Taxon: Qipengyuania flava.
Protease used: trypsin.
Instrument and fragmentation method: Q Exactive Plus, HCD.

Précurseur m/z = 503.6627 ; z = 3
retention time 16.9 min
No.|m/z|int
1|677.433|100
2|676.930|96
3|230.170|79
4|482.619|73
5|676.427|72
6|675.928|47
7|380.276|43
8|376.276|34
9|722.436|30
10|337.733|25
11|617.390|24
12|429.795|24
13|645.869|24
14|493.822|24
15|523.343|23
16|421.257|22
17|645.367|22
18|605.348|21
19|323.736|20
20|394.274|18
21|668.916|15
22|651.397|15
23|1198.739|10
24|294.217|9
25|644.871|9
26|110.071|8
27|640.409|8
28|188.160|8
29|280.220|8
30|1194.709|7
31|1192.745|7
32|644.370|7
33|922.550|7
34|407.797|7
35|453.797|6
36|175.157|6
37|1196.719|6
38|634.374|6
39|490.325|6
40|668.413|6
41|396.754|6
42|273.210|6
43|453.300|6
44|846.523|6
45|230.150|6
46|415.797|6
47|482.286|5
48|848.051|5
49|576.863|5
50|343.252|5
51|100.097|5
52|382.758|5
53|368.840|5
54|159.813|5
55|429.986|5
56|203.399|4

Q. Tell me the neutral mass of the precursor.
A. Using (m/z − 1.00728) × 3, the mass is 1507.966 Da.

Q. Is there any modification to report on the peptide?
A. Modified: yes (a TMT 6/10/11-plex tag on the N-terminus, a TMT 6/10/11-plex tag on K1 and a TMT 6/10/11-plex tag on K7).

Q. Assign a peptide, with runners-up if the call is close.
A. [TMT6plex]-K[TMT6plex]SIAQFK[TMT6plex], 99%

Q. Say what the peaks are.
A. 376.276 [y1]; 523.343 [y2]; 651.397 [y3]; 722.436 [y4]; 922.550 [y6]; 294.217 [b1++]; 337.733 [b2++]; 394.274 [b3++]; 429.795 [b4++]; 493.822 [b5++]; 634.374 [y3-NH3]; 230.170 [intact tag]

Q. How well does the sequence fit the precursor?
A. The error is -2.1 ppm, given a calculated m/z of 503.6638.